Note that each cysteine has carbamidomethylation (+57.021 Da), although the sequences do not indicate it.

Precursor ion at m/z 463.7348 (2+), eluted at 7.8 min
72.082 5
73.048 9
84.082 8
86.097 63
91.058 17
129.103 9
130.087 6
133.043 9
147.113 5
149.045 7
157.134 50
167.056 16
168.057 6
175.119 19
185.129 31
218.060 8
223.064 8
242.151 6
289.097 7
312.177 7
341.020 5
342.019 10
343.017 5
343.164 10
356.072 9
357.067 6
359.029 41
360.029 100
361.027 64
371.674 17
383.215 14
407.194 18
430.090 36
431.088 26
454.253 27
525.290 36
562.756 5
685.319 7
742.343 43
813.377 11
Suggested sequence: LAGCAAAHR (prob. 0.99)
Monoisotopic mass: 925.4552 Da
Error: -0.2 ppm
Intensity explained: 49%
Bond coverage: 8 of 8
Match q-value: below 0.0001
Neutral mass: 925.455 Da
Assignments:
86.097,immonium L/I
133.043,immonium C(cam)
157.134,a2
175.119,y1
185.129,b2
218.060,int GC
242.151,b3
289.097,int AGC
312.177,y2
343.164,y6^2
371.674,y7^2
383.215,y3
407.194,y8^2
454.253,y4
525.290,y5
685.319,y6
742.343,y7
813.377,y8

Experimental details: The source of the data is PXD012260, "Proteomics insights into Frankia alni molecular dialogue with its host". Source species: Frankia alni ACN14a. Proteomic profiling of the nitrogen-fixing actinobacterium Frankia alni ACN14a to define proteins involved in its molecular dialogue with its actinorhizal plant host. Recorded for this sample: strain: ACN14a. The sample was digested using trypsin. Acquisition instrument: Q Exactive.